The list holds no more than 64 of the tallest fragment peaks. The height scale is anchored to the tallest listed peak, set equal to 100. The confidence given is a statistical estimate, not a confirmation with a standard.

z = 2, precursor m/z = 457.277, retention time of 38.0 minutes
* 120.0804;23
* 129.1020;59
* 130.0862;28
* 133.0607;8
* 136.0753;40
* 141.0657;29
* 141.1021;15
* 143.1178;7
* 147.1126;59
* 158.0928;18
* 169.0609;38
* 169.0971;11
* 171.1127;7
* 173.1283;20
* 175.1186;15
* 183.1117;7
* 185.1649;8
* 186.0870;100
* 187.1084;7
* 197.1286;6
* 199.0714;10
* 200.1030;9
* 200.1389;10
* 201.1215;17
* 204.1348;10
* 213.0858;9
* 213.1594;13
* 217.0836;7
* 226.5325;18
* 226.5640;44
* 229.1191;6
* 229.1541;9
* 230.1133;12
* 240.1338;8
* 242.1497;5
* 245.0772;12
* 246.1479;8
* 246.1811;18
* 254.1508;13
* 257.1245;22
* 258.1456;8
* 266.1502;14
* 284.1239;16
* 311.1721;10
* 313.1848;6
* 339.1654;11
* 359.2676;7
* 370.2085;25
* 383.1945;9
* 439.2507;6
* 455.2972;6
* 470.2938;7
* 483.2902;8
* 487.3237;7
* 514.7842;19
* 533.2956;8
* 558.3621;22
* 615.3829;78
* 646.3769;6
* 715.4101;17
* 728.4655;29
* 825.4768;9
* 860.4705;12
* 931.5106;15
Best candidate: ANLGAQLVK (confidence 0.99)
Chemical formula: C40H72N12O12
Theoretical neutral mass: 912.5393 Da
Share of listed intensity explained: 50%
Backbone bonds with an ion: 7 of 8
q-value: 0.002
Protein: Chaperonin GroEL (groL, A0ABX5QTC8)
Taxon: Fervidobacterium changbaicum
Neutral mass: 912.539 Da
Termini: one end was not made by the enzyme
Order not fixed by the main ion series: A1-N2
Marked peaks: 129.1020 -> y1-H2O, 130.0862 -> y1-NH3, 147.1126 -> y1, 158.0928 -> a2, 169.0609 -> b2-NH3, 186.0870 -> b2, 229.1541 -> y2-NH3, 242.1497 -> int(LGA), 246.1811 -> y2, 257.1245 -> int(GAQ), 313.1848 -> int(AQL), 339.1654 -> b4-NH3, 359.2676 -> y3, 370.2085 -> int(LGAQ), 470.2938 -> y4-NH3, 487.3237 -> y4, 558.3621 -> y5, 615.3829 -> y6, 728.4655 -> y7, 825.4768 -> y8-NH3

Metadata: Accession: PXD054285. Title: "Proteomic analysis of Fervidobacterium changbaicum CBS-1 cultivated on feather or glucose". The sample was prepared from Fervidobacterium changbaicum. Sample details: strain: CBS-1; genome: CP026721. The peptides result from digestion with trypsin. Recorded on Orbitrap Exploris 480.